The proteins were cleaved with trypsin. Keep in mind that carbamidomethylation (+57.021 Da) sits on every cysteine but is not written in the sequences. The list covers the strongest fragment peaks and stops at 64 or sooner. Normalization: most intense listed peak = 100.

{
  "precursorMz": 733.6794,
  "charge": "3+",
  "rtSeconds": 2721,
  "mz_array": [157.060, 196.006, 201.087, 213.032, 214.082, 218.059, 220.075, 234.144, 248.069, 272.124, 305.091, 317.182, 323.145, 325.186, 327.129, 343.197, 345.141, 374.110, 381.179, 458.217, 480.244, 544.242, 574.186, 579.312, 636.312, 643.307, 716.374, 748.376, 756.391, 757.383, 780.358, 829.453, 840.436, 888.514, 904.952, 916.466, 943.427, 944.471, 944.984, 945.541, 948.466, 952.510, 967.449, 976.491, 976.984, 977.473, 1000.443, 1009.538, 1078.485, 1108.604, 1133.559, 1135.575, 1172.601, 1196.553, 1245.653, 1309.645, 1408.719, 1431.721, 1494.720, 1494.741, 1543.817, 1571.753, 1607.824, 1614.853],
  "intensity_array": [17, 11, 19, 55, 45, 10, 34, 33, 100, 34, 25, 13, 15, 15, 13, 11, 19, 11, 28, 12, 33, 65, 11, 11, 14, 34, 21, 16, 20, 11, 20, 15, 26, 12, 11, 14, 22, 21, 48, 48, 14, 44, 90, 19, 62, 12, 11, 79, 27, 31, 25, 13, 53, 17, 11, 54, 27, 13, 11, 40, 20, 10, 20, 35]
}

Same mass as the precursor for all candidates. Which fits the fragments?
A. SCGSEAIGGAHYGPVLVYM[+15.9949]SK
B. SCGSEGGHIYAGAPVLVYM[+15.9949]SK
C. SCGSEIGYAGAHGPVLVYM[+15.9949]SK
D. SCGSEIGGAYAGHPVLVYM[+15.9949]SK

SCGSEAIGGAHYGPVLVYM[+15.9949]SK, labeled A. How many b and y ions does each candidate match? 13 for A, 9 for B, 10 for C and 9 for D.

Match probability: 99%
Peak assignments: 234.144: y2, 381.179: y3, 544.242: y4, 643.307: y5, 756.391: y6, 952.510: y8, 1009.538: y9, 1172.601: y10, 1494.741: y14, 1607.824: y15, 976.491: y19^2, 248.069: b2, 305.091: b3, 317.182: y3-CH4SO, 480.244: y4-CH4SO, 579.312: y5-CH4SO, 888.514: y8-CH4SO, 945.541: y9-CH4SO, 1108.604: y10-CH4SO, 1245.653: y11-CH4SO, 1543.817: y15-CH4SO, 1614.853: y16-CH4SO, 374.110: b4-H2O, 574.186: b6-H2O, 220.075: a2, 323.145: GGAH internal, 345.141: GSEA internal